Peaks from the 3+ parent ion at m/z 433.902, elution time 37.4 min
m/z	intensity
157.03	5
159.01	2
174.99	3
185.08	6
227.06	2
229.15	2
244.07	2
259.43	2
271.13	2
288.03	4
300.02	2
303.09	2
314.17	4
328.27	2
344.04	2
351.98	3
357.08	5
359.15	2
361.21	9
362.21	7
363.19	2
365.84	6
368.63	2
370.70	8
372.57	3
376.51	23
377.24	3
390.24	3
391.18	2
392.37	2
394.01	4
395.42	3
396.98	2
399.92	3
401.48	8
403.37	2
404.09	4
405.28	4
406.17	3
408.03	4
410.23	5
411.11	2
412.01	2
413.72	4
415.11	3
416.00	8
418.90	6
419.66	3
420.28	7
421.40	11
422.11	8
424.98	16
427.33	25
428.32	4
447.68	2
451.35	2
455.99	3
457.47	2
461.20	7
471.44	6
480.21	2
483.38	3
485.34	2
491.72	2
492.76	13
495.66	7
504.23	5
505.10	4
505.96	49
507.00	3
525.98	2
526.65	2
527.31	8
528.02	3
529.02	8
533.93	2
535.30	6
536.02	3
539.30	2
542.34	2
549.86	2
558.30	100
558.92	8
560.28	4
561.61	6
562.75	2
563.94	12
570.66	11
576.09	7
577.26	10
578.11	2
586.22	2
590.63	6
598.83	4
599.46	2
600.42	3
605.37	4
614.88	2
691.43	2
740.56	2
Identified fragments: 390.24 is y3; 461.20 is y4; 560.28 is y5; 370.70 is b6²⁺; 505.96 is b9²⁺
Match: RAHDFLVATNR, probable, 90%
Modifications: none | Monoisotopic mass: 1298.6844 Da | Share of listed intensity explained: 12% | Observed mass: 1298.684 Da | Residues whose order the peaks leave open: R1-L6, N10-R11

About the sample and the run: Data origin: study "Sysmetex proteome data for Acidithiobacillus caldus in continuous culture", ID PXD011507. Sample species: Acidithiobacillus caldus. Experimental condition: strain: DSM 8584; genome: GCF_000175575.2; setting: axenic continuous culture, 38 °C; medium: Mackintosh basal salt medium with 5 mM potassium tetrathionate, pH 2.0. The protease used was trypsin. Instrument: LTQ Orbitrap Elite, CID. Fragment m/z values are accurate only to about 0.5.